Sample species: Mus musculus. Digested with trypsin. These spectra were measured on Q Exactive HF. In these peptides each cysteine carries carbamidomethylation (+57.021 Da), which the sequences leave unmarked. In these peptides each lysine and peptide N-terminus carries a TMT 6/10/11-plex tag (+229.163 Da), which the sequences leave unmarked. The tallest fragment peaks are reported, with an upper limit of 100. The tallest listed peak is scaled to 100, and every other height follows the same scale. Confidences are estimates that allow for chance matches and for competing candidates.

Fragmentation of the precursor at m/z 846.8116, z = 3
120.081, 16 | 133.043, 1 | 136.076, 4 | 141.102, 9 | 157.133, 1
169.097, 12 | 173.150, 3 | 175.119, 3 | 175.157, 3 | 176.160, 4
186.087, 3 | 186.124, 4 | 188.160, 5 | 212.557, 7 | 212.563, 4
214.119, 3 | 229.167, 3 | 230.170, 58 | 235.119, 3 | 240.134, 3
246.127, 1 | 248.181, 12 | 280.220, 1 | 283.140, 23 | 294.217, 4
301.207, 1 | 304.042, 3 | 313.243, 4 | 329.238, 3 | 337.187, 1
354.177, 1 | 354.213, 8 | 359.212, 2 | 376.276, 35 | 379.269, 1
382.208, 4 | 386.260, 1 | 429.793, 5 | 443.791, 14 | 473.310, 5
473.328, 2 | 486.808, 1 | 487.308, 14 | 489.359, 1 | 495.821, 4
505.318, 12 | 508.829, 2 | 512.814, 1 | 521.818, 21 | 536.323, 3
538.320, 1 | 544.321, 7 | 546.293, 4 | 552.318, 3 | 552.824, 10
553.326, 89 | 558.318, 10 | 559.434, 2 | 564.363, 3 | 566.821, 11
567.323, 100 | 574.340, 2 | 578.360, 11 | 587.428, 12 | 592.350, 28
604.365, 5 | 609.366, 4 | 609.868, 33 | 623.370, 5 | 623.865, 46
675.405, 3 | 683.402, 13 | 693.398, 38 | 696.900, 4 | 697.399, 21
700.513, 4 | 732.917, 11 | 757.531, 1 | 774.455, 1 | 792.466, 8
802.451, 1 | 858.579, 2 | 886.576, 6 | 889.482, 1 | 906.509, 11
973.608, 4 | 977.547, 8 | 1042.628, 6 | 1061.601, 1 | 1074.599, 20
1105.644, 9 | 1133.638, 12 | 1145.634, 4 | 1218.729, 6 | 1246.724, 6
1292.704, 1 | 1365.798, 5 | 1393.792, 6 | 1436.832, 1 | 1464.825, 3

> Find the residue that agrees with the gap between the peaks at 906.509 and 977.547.
The peaks are 71.038 apart, matching alanine (A) with residue mass 71.037.

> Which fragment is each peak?
376.276  y1
505.318  y2
592.350  y3
693.398  y4
792.466  y5
906.509  y6
977.547  y7
1074.599  y8
1145.634  y9
1292.704  y10
587.428  b1
294.217  b1++
700.513  b2
757.531  b3
379.269  b3++
886.576  b4
443.791  b4++
973.608  b5
487.308  b5++
1133.638  b6
567.323  b6++
1246.724  b7
623.865  b7++
1393.792  b8
697.399  b8++
1464.825  b9
732.917  b9++
574.340  y3-H2O
774.455  y5-H2O
889.482  y6-NH3
558.318  b6-H2O++
559.434  a1
858.579  a4
1105.644  a6
1218.729  a7
1365.798  a8
1436.832  a9
141.102  int AP-CO
169.097  int AP
186.087  int AN
186.124  int NV-CO
214.119  int NV
240.134  int APA
283.140  int PAN
354.177  int APAN
382.208  int PANV
120.081  imm. F
133.043  imm. C(cam)
230.170  intact tag

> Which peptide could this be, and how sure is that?
KLGESCIFAPANVTSEK
P(correct): 0.99

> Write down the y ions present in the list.
y1, y2, y3, y4, y5, y6, y7, y8, y9 and y10.

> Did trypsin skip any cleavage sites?
It contains 1, located after K1.

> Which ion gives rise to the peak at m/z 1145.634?
The ion observed at m/z 1145.634 is y9. It represents the last 9 residues (APANVTSEK), charge 1+.